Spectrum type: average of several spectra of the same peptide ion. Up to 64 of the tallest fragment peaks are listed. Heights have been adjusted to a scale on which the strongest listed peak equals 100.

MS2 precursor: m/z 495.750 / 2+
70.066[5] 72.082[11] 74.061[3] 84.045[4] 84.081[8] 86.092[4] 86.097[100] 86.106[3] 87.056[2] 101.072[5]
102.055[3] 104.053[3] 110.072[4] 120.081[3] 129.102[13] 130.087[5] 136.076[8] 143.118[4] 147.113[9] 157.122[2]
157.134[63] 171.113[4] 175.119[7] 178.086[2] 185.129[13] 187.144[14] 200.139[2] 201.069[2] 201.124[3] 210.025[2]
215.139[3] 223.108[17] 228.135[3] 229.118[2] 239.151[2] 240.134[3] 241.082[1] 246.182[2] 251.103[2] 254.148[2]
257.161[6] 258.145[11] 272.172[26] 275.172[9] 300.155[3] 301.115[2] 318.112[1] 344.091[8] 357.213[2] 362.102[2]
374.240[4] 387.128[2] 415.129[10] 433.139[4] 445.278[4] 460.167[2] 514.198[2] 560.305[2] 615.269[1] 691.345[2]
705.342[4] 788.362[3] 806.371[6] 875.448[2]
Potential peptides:
- ALS[Formyl]MDAVQK (99%)
Modifications: formylation on S3; Chemical formula: C41H71N11O15S; Monoisotopic mass: 989.4852 Da; Cleavages seen: 7 of 8; Stretches of unproven order: A1-L2
Annotation: 72.082 immonium V, 84.045 immonium Q-NH3, 84.081 immonium K-NH3, 86.097 immonium L/I, 101.072 immonium Q, 104.053 immonium M, 129.102 y1-H2O, 130.087 y1-NH3, 143.118 internal-AV-CO, 147.113 y1, 157.134 a2, 171.113 internal-AV, 185.129 b2, 200.139 internal-VQ-CO, 201.124 internal-LS[Formyl]-CO, 228.135 internal-VQ, 229.118 internal-LS[Formyl], 257.161 y2-H2O, 258.145 y2-NH3, 275.172 y2, 300.155 b3, 318.112 internal-MDA, 344.091 internal-S[Formyl]MD-H2O, 357.213 y3-NH3, 362.102 internal-S[Formyl]MD, 374.240 y3, 433.139 internal-S[Formyl]MDA, 445.278 y4, 560.305 y5, 691.345 y6, 788.362 y7-H2O, 806.371 y7

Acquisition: The sample was prepared from Escherichia coli. Acquired with HCD fragmentation.